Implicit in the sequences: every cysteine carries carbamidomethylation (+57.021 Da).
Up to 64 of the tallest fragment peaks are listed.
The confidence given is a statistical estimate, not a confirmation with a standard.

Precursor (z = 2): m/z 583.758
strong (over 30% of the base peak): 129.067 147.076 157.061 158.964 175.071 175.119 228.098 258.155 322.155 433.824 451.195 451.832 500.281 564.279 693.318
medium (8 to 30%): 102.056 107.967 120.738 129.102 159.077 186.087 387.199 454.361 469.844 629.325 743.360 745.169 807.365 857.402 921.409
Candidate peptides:
1. SSANNELEM[+15.9949]R [99%]
Molecular formula: C44H75N15O20S | Calculated monoisotopic mass: 1165.5034 Da | Measured neutral mass: 1165.501 Da | Residues the ladder does not order: none
Peak identities:
| m/z | ion |
|---|---|
| 175.119 | y1+ |
| 322.155 | y2+ |
| 451.195 | y3+ |
| 564.279 | y4+ |
| 693.318 | y5+ |
| 807.365 | y6+ |
| 921.409 | y7+ |
| 175.071 | b2+ |
| 258.155 | y2-CH4SO+ |
| 387.199 | y3-CH4SO+ |
| 500.281 | y4-CH4SO+ |
| 629.325 | y5-CH4SO+ |
| 157.061 | b2-H2O+ |
| 228.098 | b3-H2O+ |
| 147.076 | a2+ |
| 159.077 | SA internal |
| 186.087 | AN internal |
| 102.056 | immonium E |

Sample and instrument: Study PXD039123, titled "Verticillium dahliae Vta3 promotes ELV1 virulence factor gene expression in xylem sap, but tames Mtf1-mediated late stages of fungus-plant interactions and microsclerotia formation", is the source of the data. Sample: Verticillium dahliae JR2. Recorded for this sample: strain: JR2; material: mycelium; medium: potato dextrose medium; time: 5 days growth; extract: GFP-Trap pull-down eluate. Enzyme used for proteolysis: trypsin. Measured on Q Exactive HF. Processing: isotope clusters collapsed and converted to charge 1; other peaks left as measured.